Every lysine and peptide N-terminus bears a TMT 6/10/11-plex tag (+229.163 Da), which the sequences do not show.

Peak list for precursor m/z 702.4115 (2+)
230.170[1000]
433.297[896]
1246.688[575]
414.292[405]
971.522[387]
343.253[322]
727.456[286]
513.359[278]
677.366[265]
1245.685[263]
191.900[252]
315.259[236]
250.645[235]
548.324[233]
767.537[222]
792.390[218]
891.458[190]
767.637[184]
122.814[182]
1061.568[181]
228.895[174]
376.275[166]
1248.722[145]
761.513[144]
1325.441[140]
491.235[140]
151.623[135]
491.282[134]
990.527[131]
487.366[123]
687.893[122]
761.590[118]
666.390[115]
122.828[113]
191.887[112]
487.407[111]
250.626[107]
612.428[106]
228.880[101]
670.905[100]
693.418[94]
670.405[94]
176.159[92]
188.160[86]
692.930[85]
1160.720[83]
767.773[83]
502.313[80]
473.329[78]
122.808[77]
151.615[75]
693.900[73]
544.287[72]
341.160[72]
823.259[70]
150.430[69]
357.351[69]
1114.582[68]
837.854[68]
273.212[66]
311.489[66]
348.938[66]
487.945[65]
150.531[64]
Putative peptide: LAVVDEN[Deamidated]GK 99%
Modified residues: deamidation on N7
Precursor mass error: +0.8 ppm
Intensity explained: 48%
Backbone bonds with an ion: 8 of 8
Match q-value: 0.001
Neutral mass: 1402.808 Da
Order taken from the database: none
Fragment ions: 376.275 (y1), 433.297 (y2), 548.324 (y3), 677.366 (y4), 792.390 (y5), 891.458 (y6), 990.527 (y7), 1061.568 (y8), 343.253 (b1), 414.292 (b2), 513.359 (b3), 612.428 (b4), 727.456 (b5), 971.522 (b7), 315.259 (a1), 693.900 (p-NH3^2), 230.170 (intact tag)

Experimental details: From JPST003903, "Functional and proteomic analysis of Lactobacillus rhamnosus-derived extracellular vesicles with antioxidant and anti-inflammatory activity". Sample organism: Lacticaseibacillus rhamnosus. Vesicles lysed in 8 M urea, reduced with DTT, alkylated with iodoacetamide, trypsin digested, C18 desalted, TMT 6-plex labelled and pooled; nano-LC on PepMap C18 50 cm, 180 min gradient, Orbitrap Exploris 480. The sample: strain: BS-Pro-8 (KCTC 15876BP); material: bacterial vesicles (extracellular vesicles and cell-derived vesicles, pooled); method: TMT 6-plex, nano-LC C18, Orbitrap Exploris 480; tmt channels: extracellular vesicles and cell-derived vesicles. Protease: trypsin. The experiment used HCD for fragmentation.